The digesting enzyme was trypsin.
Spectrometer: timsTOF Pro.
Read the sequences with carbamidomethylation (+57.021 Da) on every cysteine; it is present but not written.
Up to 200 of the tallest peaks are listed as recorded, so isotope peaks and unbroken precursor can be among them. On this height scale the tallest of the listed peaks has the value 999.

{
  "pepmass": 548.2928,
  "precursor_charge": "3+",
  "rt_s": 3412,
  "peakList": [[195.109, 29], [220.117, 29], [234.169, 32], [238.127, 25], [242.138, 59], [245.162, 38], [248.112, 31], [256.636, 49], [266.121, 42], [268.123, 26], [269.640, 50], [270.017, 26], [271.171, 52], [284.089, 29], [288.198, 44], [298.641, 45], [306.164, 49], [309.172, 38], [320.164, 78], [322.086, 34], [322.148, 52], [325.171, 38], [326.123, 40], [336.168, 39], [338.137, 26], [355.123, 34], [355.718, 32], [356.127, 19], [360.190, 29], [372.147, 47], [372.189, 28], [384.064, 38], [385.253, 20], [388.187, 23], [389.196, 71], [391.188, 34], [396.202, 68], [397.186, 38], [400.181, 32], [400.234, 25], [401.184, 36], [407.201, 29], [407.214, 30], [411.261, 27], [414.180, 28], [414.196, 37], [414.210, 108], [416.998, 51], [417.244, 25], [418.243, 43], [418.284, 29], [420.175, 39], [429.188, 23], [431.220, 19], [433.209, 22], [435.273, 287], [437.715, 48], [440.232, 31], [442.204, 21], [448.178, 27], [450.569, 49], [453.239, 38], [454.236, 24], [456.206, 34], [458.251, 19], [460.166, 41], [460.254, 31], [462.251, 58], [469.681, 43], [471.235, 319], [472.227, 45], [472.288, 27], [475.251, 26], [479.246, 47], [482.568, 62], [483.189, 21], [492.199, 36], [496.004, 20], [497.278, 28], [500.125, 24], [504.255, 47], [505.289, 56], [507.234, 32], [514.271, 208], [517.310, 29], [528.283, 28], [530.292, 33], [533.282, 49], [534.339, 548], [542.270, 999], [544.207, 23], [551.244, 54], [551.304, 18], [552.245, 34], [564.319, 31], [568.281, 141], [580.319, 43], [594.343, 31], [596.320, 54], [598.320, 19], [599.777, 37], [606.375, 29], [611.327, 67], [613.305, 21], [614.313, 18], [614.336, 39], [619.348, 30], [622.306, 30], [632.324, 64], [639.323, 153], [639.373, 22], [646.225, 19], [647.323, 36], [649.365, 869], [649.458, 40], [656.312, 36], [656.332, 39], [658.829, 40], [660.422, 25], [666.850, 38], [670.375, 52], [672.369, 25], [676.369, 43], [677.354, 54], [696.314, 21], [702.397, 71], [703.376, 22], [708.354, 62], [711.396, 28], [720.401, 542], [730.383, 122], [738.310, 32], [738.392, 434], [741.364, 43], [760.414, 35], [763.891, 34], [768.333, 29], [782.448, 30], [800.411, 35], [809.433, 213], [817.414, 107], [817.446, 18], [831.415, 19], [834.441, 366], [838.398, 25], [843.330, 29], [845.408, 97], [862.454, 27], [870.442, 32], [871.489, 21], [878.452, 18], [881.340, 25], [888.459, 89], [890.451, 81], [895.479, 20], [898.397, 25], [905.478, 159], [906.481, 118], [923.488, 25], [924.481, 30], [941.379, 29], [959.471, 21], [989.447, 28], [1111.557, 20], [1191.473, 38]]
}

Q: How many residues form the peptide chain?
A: The peptide is 15 residues long.

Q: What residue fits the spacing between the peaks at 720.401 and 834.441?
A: Subtraction gives 114.040, which matches the residue mass of asparagine (N) (114.043).

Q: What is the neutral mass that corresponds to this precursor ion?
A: Neutral mass = 3 × (m/z − 1.00728) = 1641.857 Da.

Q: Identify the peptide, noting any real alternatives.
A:
1. YIHGAPVANADVFLR [firm]

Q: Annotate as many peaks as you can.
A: 288.198 [y2], 435.273 [y3], 534.339 [y4], 649.365 [y5], 720.401 [y6], 834.441 [y7], 905.478 [y8], 453.239 [y8^2], 551.304 [y10^2], 414.210 [b3], 471.235 [b4], 542.270 [b5], 639.323 [b6], 320.164 [b6^2], 738.392 [b7], 809.433 [b8], 923.488 [b9], 271.171 [y2-NH3], 418.243 [y3-NH3], 517.310 [y4-NH3], 702.397 [y6-H2O], 703.376 [y6-NH3], 817.414 [y7-NH3], 888.459 [y8-NH3], 396.202 [b3-H2O], 514.271 [a5], 611.327 [a6], 895.479 [a9], 266.121 [HGA internal], 372.147 [ANAD internal], 400.181 [NADV internal], 433.209 [ADVF internal], 475.251 [DVFL internal], 906.481 [y8 13C]